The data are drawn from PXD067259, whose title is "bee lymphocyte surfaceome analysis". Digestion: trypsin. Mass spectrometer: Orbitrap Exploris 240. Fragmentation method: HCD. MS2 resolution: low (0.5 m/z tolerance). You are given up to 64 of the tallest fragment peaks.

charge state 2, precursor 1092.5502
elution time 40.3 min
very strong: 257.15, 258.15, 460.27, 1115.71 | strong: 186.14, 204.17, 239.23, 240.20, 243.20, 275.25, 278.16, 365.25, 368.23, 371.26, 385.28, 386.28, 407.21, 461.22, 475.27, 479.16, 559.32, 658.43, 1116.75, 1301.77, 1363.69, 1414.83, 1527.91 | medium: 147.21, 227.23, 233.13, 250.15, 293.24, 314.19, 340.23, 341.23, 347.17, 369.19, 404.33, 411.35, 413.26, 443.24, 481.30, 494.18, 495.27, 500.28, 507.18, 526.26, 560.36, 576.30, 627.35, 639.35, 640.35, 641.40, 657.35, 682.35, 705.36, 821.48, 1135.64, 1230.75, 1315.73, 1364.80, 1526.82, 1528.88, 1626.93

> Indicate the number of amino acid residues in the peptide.
18 amino acid residues.

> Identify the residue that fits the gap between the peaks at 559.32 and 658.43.
Observed 99.11, residue mass 99.07, matched to valine (V).

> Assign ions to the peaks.
147.21 -> y1; 275.25 -> y2; 460.27 -> y4; 559.32 -> y5; 658.43 -> y6; 821.48 -> y7; 1315.73 -> y11; 243.20 -> b2; 371.26 -> b3; 627.35 -> b5; 1135.64 -> b9; 1363.69 -> b11; 682.35 -> b11++; 1526.82 -> b12; 257.15 -> y2-H2O; 385.28 -> y3-H2O; 443.24 -> y4-NH3; 640.35 -> y6-H2O; 481.30 -> b4-H2O; 461.22 -> y4 13C; 560.36 -> y5 13C; 1364.80 -> b11 13C

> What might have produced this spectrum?
IEQQQLEHELDYVVGQQK
Match confidence: very high
Other candidates: none

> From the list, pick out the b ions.
b2, b3, b5, b9, b11 and b12.